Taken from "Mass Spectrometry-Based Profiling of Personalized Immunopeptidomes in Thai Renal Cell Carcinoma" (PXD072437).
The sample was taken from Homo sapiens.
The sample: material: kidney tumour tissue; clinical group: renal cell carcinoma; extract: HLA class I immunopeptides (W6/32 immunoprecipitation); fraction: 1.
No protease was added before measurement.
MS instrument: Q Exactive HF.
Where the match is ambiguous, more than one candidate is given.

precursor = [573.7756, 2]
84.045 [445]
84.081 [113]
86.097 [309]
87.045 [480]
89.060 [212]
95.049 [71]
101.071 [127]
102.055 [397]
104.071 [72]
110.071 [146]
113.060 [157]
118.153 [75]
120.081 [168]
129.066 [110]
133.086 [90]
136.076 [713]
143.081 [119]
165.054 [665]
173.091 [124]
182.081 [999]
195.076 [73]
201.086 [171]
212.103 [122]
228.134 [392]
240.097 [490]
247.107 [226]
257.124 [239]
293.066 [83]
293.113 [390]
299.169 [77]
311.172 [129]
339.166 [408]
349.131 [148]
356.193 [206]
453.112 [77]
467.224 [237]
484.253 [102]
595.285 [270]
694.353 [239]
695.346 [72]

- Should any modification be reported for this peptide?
  Yes, this peptide has cyclisation to pyroglutamate on the N-terminus.

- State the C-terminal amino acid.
  Tyrosine, written Y.

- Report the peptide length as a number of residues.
  10 amino acid residues.

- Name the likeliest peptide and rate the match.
  [Gln->pyro-Glu]-QQVQQVAAEY [99%]

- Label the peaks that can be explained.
  - 182.081: y_1
- 240.097: b_2
- 339.166: b_3
- 467.224: b_4
- 595.285: b_5
- 694.353: b_6
- 293.113: y_2-H2O
- 84.045: a_1
- 212.103: a_2
- 311.172: a_3
- 143.081: internal-AA
- 173.091: internal-AE-CO
- 201.086: internal-AE
- 228.134: internal-QV
- 257.124: internal-QQ
- 299.169: internal-QVA
- 356.193: internal-QVQ
- 484.253: internal-QVQQ
- 101.071: immonium Q
- 102.055: immonium E
- 136.076: immonium Y

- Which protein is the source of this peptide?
  Probable ATP-dependent RNA helicase DDX5 (DDX5, P17844), residues 181 to 190.

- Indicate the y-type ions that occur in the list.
  y1.

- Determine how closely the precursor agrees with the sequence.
  The calculated m/z comes out at 573.7749, for an error of +1.2 ppm.

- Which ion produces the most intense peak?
  For m/z 182.081, the assignment is y_1: the last residue (Y), charge 1+.